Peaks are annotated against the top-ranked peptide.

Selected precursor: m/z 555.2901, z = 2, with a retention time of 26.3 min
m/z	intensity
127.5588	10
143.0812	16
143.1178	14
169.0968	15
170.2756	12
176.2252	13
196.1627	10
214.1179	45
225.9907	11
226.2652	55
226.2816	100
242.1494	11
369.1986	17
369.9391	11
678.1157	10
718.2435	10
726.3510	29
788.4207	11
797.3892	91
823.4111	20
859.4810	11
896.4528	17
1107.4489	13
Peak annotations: y3 +GHR (369.20), y6 +EVE (726.35), y7 +A (797.39), y8 +V (896.45), b2 +AA (143.08), b3 +A (214.12), int. AAV (242.15)
Best match: AAAVAEVEGHR
Certainty: secure
Alternatives: -
Modified residues: none | Theoretical neutral mass: 1108.5625 Da | Error: +2.8 ppm | Cleavages seen: 5 of 10 | Order taken from the database: E6-E8, G9-R11

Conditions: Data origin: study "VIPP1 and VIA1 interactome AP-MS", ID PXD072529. The study covers Synechocystis sp. PCC 6803 and Chlamydomonas reinhardtii. Conditions of this sample: extract: co-immunoprecipitation eluate, in-gel trypsin digest. Proteolytic enzyme: trypsin. Acquired with HCD fragmentation.